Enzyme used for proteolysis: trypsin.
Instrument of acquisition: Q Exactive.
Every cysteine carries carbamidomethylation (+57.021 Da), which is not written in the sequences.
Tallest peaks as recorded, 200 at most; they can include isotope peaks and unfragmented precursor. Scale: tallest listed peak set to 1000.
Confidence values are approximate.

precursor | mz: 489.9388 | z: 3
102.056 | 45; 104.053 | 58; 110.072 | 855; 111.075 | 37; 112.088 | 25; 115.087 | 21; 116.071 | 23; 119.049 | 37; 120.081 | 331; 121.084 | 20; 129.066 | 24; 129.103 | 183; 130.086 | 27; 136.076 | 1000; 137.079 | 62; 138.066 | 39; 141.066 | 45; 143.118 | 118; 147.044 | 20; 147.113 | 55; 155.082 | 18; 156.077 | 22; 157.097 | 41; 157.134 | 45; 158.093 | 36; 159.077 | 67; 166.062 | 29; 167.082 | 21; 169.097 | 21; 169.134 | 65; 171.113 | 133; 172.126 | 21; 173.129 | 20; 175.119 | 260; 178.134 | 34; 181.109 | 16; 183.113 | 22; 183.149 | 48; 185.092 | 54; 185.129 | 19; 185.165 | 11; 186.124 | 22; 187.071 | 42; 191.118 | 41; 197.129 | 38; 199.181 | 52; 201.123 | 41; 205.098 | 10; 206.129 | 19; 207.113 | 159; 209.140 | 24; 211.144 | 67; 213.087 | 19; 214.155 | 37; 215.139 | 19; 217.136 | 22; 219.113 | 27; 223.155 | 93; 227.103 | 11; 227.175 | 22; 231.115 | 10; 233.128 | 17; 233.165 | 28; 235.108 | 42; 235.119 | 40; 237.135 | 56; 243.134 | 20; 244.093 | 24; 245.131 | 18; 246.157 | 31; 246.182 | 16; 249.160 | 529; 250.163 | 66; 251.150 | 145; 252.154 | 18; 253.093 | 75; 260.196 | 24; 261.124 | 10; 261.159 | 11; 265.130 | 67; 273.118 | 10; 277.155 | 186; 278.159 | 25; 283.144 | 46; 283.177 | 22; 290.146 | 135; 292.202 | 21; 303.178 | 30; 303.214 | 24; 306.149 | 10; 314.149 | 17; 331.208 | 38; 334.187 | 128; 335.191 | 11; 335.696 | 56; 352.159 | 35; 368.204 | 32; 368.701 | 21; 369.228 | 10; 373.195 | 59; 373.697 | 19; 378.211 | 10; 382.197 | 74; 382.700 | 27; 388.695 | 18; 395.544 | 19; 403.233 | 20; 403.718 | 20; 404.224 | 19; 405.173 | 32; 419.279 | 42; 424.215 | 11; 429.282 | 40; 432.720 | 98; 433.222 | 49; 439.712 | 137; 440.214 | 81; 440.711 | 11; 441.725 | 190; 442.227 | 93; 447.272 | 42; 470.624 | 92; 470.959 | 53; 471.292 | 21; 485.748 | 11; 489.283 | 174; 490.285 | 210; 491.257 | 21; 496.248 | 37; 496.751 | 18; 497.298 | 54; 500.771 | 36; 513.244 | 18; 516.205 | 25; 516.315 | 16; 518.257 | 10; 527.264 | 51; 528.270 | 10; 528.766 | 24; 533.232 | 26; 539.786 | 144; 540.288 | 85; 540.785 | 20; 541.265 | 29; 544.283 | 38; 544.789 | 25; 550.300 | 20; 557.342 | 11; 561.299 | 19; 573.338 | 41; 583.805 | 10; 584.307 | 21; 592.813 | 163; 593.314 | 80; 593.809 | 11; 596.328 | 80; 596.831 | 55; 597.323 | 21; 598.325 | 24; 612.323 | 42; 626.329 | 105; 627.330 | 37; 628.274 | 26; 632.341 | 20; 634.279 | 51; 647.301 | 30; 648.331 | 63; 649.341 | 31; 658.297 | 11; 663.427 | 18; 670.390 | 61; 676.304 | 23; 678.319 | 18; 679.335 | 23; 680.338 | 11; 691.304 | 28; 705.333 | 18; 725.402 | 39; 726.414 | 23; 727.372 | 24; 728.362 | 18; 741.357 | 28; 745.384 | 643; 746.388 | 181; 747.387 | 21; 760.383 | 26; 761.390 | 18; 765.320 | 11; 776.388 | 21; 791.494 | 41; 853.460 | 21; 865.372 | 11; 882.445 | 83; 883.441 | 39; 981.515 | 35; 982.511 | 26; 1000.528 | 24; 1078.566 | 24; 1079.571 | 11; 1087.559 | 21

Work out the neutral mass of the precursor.
M = (m/z − 1.00728) × 3 = 1466.795 Da.

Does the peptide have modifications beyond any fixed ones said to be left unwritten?
No, none.

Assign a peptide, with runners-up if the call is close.
YLLPVHPSTEGVR [0.99]

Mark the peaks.
136.076 [Y immonium]; 110.072 [H immonium]; 745.384 [y_7]; 249.160 [a_2]; 175.119 [y_1]; 441.725 [y_8++]; 277.155 [b_2]; 129.103 [int GV-CO]; 746.388 [y_7 13C]; 539.786 [y_10++]; 334.187 [int PVH]; 432.720 [y_8-H2O++]; 442.227 [y_8++ 13C]; 540.288 [y_10++ 13C]; 882.445 [y_8]; 596.328 [y_11++]; 159.077 [int EG-CO]; 211.144 [int LP]; 250.163 [a_2 13C]; 169.134 [int PV-CO]; 648.331 [y_6]; 137.079 [Y immonium 13C]; 373.195 [y_7++]; 237.135 [int VH]; 596.831 [y_11++ 13C]; 185.092 [int PS]; 199.181 [int LL-CO]; 433.222 [y_8-H2O++ 13C]; 183.149 [int LP-CO]; 102.056 [E immonium]; 187.071 [int EG]; 447.272 [int LPVH]; 157.097 [int GV]; 235.119 [int HP]; 883.441 [y_8 13C]; 197.129 [int PV]; 331.208 [y_3]; 111.075 [H immonium 13C]; 158.093 [y_1-NH3]; 981.515 [y_9]; 982.511 [y_9 13C]; 278.159 [b_2 13C]; 112.088 [R-NH3 immonium]; 1078.566 [y_10]; 727.372 [y_7-H2O]; 209.140 [int VH-CO]; 227.175 [int LL]; 167.082 [int PS-H2O]; 747.387 [y_7 13C2]; 540.785 [y_10++ 13C2]; 561.299 [y_5]; 373.697 [y_7++ 13C]; 728.362 [y_7-NH3]; 1079.571 [y_10 13C]; 335.191 [int PVH 13C]

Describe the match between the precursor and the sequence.
The calculated m/z is 489.9367, so the error is +4.4 ppm.

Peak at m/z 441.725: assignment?
The ion at m/z 441.725 is y_8++, corresponding to the last 8 residues (HPSTEGVR), charge 2+.